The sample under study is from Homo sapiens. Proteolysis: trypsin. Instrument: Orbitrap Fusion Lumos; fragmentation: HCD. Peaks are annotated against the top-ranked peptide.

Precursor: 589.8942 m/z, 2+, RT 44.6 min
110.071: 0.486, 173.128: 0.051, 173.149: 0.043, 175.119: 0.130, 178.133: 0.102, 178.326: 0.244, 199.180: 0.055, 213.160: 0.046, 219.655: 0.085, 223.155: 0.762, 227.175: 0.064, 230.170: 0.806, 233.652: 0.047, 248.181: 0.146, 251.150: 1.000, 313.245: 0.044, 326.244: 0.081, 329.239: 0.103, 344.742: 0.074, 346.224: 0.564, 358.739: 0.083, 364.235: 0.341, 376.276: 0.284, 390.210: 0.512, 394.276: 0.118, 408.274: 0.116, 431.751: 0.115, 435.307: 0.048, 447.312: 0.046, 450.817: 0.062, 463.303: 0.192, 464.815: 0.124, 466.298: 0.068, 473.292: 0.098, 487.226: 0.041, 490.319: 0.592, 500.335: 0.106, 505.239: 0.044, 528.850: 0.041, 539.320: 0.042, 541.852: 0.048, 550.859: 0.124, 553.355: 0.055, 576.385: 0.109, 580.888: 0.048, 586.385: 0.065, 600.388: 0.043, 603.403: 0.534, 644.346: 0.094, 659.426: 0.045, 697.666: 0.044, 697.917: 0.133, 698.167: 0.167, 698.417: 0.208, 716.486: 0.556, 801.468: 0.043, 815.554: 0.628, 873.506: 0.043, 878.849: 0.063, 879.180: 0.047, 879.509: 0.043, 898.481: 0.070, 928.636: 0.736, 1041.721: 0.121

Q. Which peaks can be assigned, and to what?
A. y1 (376.276), y2 (490.319), y3 (603.403), y4 (716.486), y5 (815.554), y6 (928.636), y7 (1041.721), b2 (251.150), b3 (364.235), b4 (463.303), b5 (576.385), y2-NH3 (473.292), b3-H2O (346.224), a2 (223.155), a4 (435.307), p-H2O++ (580.888), internal LI-CO (199.180), internal IV (213.160), internal LI (227.175), internal LIV (326.244), imm. H (110.071), whole tag (230.170)

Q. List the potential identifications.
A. {"HLIVLINK(+229.16)": 0.99}

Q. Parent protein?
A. Eukaryotic peptide chain release factor GTP-binding subunit ERF3B (GSPT2, Q8IYD1), residues 343 to 350 (shared; other genes: 1).